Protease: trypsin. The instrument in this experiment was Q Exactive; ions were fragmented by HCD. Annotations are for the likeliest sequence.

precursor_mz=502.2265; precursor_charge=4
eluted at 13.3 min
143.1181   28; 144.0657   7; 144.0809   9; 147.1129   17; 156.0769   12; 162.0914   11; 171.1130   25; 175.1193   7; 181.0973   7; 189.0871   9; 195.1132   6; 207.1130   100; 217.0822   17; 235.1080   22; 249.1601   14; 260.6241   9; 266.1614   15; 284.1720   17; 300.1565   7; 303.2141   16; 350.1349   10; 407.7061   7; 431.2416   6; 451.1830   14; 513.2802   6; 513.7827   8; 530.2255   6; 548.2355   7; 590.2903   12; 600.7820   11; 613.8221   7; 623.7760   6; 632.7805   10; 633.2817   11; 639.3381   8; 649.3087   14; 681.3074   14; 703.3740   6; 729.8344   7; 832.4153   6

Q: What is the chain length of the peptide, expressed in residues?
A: Residue count: 17.

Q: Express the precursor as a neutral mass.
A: Using (m/z − 1.00728) × 4, the mass is 2004.877 Da.

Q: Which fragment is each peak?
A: y1+ 147.1129, y2+ 284.1720, y3+ 431.2416, y5+ 639.3381, y10++ 632.7805, y11++ 681.3074, y12++ 729.8344, b2+ 235.1080, b3+ 350.1349, b4+ 451.1830, b5+ 548.2355, y2-H2O+ 266.1614, y10-CH4SO++ 600.7820, y10-H2O++ 623.7760, y11-CH4SO++ 649.3087, b5-H2O+ 530.2255, a2+ 207.1130, int(DT-CO) 189.0871, int(PP) 195.1132, int(DT) 217.0822, y10++ isotope 633.2817

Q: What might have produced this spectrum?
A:
1. SFDTPPPPM(ox)EHDHAFHK (prob. 0.99)

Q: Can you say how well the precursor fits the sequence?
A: Against the calculated m/z of 502.2270, the error is -1.0 ppm.

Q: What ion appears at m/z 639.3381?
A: The peak at m/z 639.3381 is the ion y5+, which here means the last 5 residues (HAFHK), charge 1+.